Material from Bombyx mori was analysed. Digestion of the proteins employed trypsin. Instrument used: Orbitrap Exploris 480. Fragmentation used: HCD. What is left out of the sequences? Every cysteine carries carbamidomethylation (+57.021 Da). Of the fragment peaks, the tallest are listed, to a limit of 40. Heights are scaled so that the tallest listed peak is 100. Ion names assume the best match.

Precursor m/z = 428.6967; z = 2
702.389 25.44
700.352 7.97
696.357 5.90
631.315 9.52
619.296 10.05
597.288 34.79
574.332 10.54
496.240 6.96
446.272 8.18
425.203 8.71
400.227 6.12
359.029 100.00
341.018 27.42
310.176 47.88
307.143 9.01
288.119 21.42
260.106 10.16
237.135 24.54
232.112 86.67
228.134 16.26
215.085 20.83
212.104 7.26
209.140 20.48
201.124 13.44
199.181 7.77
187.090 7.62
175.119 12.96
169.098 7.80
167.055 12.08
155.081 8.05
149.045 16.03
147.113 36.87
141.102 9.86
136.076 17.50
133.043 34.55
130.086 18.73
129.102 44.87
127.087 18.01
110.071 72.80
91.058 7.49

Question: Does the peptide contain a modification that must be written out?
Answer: No, none to report.

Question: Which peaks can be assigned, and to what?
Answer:
232.11 a2
310.18 y2
129.10 y1-H2O
147.11 y1
597.29 y5
133.04 a1
288.12 internal TAD
130.09 y1-NH3
136.08 imm. Y
260.11 b2
425.20 y3
496.24 y4
696.36 y6

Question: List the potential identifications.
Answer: CVTADYK, high

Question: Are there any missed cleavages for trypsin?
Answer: Zero missed sites.

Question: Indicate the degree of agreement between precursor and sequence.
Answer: m/z calculated: 428.6971. Resulting error: -0.9 ppm.

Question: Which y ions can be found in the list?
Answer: y1, y2, y3, y4, y5 and y6.

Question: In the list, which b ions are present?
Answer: b2.